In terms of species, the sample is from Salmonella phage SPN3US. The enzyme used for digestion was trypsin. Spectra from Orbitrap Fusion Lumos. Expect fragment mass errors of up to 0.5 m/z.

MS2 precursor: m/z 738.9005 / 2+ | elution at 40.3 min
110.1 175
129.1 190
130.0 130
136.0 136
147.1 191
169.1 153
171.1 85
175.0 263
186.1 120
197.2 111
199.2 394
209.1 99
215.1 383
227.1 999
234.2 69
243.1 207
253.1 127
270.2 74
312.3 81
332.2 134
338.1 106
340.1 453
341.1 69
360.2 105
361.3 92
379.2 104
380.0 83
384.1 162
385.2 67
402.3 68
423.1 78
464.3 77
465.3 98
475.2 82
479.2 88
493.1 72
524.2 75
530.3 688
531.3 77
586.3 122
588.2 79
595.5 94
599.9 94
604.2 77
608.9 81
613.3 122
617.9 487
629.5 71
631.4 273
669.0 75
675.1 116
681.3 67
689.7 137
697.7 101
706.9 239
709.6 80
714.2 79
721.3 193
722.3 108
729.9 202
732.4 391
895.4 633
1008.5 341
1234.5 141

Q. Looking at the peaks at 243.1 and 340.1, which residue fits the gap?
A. A residue mass of 97.1, that of proline (P), matches the observed gap of 97.0.

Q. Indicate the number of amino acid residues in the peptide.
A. The peptide has 12 residues.

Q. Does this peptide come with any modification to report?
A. Yes, modified as follows: carbamidomethylation on K11.

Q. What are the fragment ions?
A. 147.1 = y(1) +K; 332.2 = y(2) +K[Carbamidomethyl]; 530.3 = y(4) +PT; 631.4 = y(5) +T; 732.4 = y(6) +T; 895.4 = y(7) +Y; 1008.5 = y(8) +I; 1234.5 = y(10) +PE; 617.9 = y(10)^2+; 243.1 = b(2) +IE; 340.1 = b(3) +P; 129.1 = y(1)-H2O; 613.3 = y(5)-H2O; 714.2 = y(6)-H2O; 215.1 = a(2); 312.3 = a(3); 729.9 = parent-H2O^2+; 136.0 = Y immonium; 531.3 = y(4) M+1

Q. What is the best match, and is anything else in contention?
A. IEPEIYTTPTK[Carbamidomethyl]K - 0.90

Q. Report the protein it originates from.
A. Uncharacterized protein (SPN3US_0215, G5DEV8), residues 14 to 25.

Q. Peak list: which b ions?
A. b2 and b3.

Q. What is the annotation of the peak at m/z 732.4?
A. The signal at m/z 732.4 corresponds to y(6), namely the last 6 residues (TTPTKK), charge 1+.